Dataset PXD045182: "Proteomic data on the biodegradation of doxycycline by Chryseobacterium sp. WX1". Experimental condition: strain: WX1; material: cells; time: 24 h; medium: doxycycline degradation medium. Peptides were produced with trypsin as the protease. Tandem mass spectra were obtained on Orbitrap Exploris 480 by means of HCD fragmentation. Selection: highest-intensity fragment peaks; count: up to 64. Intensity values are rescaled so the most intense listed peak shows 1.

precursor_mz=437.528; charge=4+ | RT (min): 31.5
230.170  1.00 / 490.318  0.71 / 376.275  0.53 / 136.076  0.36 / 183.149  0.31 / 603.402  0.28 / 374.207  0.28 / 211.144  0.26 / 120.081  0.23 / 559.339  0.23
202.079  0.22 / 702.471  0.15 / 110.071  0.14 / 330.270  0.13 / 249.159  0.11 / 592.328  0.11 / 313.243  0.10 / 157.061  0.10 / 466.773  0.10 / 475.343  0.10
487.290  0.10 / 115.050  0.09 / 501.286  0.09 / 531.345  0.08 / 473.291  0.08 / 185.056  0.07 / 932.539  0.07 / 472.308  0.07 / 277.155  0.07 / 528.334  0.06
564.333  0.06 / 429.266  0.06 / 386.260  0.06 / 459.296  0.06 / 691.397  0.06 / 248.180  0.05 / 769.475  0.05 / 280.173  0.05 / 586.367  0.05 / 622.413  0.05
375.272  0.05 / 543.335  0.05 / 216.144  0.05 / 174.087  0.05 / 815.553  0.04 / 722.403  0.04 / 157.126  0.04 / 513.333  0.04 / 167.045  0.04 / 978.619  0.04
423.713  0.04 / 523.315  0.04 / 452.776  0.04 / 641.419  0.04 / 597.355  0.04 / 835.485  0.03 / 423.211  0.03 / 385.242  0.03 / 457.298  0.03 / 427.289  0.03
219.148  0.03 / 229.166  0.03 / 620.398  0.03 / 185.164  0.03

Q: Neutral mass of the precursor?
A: 1746.083 Da, which is the difference m/z − 1.00728 multiplied by 4.

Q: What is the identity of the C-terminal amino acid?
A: Lysine, written K.

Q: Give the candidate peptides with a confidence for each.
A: SNK(+229.16)PIYIVINK(+229.16)
P(correct): 99%

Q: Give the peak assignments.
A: {"136.076": "imm. Y", "174.087": "a2", "183.149": "int PI-CO", "185.056": "b2-NH3", "202.079": "b2", "211.144": "int PI", "230.170": "tag ion", "249.159": "int IY-CO", "277.155": "int IY", "280.173": "b3^2+", "374.207": "int PIY", "376.275": "y1", "385.242": "b5^2+", "466.773": "b6^2+", "472.308": "y2-H2O", "473.291": "y2-NH3", "487.290": "int PIYI", "490.318": "y2", "523.315": "b7^2+", "531.345": "a3", "559.339": "b3", "564.333": "b8-NH3^2+", "603.402": "y3", "702.471": "y4", "769.475": "b5", "815.553": "y5", "932.539": "b6", "978.619": "y6"}

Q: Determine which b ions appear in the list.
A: b2, b3, b5, b6 and b7.

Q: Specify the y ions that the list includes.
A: y1, y2, y3, y4, y5 and y6.

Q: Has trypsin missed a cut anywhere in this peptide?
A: It has none.

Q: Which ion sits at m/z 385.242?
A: The signal at m/z 385.242 corresponds to b5^2+, namely the first 5 residues (SNKPI), charge 2+.